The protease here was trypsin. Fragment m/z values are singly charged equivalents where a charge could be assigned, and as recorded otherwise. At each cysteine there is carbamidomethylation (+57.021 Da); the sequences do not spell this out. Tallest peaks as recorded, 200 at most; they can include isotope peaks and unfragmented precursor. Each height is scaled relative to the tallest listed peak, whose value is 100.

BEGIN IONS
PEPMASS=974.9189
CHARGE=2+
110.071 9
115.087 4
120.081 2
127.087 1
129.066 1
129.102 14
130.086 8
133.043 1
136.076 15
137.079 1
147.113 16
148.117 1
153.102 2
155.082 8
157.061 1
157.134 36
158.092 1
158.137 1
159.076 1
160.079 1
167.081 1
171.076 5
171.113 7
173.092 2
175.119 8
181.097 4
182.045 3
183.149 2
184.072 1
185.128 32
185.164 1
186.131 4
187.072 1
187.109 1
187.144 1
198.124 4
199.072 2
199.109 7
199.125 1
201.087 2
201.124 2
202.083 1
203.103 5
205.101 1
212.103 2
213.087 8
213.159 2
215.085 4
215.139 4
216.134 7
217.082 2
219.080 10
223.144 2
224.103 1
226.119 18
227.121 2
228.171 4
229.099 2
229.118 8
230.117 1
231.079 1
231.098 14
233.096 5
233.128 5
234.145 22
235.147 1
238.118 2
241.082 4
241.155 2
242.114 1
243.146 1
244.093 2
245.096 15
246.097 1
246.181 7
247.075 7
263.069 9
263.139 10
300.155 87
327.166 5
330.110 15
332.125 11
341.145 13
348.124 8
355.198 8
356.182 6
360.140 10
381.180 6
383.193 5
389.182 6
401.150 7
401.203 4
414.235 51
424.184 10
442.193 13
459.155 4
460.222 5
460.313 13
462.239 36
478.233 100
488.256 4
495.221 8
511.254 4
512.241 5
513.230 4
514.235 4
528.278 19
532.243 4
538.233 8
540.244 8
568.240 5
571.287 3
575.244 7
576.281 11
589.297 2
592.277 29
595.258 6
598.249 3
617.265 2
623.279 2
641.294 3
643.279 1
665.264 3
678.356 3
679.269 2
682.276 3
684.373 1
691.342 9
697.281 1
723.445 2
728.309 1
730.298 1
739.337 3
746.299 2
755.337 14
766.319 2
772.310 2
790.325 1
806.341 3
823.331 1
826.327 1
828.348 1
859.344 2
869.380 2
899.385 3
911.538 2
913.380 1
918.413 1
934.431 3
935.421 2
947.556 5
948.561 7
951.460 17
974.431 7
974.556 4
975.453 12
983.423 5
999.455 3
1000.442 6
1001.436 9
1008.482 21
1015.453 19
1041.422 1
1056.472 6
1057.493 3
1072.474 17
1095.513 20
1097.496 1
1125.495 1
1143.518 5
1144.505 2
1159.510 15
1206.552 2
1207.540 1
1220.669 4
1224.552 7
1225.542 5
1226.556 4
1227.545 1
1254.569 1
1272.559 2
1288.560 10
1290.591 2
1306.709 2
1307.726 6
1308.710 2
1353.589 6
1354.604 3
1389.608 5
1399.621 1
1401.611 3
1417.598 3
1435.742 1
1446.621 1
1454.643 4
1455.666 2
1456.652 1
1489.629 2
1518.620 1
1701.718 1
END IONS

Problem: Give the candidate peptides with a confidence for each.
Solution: {"ALDMTEESGPYYNPM[Oxidation]SK": 0.95}

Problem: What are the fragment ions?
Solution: y1 147.113, y2 234.145, y3 381.180, y4 478.233, y5 592.277, y6 755.337, y8 1015.453, y9 1072.474, y10 1159.510, y11 1288.560, y12 1417.598, b2 185.128, b3 300.155, b5 532.243, b7 790.325, y1-H2O 129.102, y1-NH3 130.086, y2-H2O 216.134, y4-CH4SO 414.235, y4-H2O 460.222, y5-CH4SO 528.278, y5-NH3 575.244, y6-CH4SO 691.342, y8-CH4SO 951.460, y9-CH4SO 1008.482, y10-CH4SO 1095.513, y11-CH4SO 1224.552, y12-CH4SO 1353.589, y13-CH4SO 1454.643, b5-H2O 514.235, b6-H2O 643.279, b8-H2O 859.344, a2 157.134, int(GP-CO) 127.087, int(GP) 155.082, int(ES-H2O) 199.072, int(LD-CO) 201.124, int(TE-CO) 203.103, int(MT-CO) 205.101, int(NP) 212.103, int(TE-H2O) 213.087, int(MT-H2O) 215.085, int(ES) 217.082, int(DM-CO) 219.080, int(SGP-H2O) 224.103, int(LD) 229.118, int(TE) 231.098, int(MT) 233.096, int(SGP) 242.114, int(PM[Oxidation]) 245.096, int(DM) 247.075, int(DMT-H2O) 330.110, int(PM[Oxidation]S) 332.125, int(DMT) 348.124, int(TEE) 360.140, int(PYY) 424.184, int(PYYN) 538.233, Y immonium 136.076, Y immonium isotope 137.079, y1 isotope 148.117, a2 isotope 158.137, b2 isotope 186.131, y2 isotope 235.147, int(PM[Oxidation]) isotope 246.097

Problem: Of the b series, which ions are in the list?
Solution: b2, b3, b5 and b7.

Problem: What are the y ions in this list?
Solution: y1, y2, y3, y4, y5, y6, y8, y9, y10, y11 and y12.

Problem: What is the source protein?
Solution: Uncharacterized protein LOC126911983 isoform X1 (LOC126911983, A0A9R0E1W0, Spodoptera frugiperda), residues 1056 to 1072; number of other genes with the same peptide: 1.

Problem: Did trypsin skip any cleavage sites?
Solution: No, none.